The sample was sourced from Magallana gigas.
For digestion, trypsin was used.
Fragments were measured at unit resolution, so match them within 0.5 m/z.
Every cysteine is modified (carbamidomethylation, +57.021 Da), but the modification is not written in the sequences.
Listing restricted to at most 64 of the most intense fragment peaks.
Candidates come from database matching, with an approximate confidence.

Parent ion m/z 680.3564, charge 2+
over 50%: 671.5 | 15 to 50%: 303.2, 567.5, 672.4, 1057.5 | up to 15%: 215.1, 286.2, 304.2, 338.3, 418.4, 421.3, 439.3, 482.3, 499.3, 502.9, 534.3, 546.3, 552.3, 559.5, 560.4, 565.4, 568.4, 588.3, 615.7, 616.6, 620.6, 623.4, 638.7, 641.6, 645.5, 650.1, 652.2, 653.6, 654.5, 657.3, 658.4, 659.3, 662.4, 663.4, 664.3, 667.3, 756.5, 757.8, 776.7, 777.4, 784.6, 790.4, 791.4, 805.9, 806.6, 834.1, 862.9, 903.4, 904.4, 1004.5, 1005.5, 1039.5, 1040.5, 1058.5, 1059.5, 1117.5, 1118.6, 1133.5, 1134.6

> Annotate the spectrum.
y2 (303.2) | y4 (546.3) | y6 (790.4) | y7 (903.4) | y8 (1004.5) | y8^2+ (502.9) | y9^2+ (559.5) | b9 (1057.5) | y2-17 (286.2) | b4-18 (439.3) | b5-18 (552.3) | b9-18 (1039.5) | p-18^2+ (671.5) | y6 isotope (791.4) | y7 isotope (904.4) | y8 isotope (1005.5) | b9 isotope (1058.5)

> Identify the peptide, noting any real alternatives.
1) ELLTLDEKDQR	0.99

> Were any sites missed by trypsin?
No cut occurred after K8, so the count is 1.

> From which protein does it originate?
Small ribosomal subunit protein uS4 (CGI_10026056, K1R6S5), residues 435 to 445 (shared; other genes: 4).

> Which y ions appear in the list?
y2, y4, y6, y7, y8 and y9.

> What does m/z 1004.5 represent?
That peak, m/z 1004.5, is y8: the last 8 residues (TLDEKDQR), charge 1+.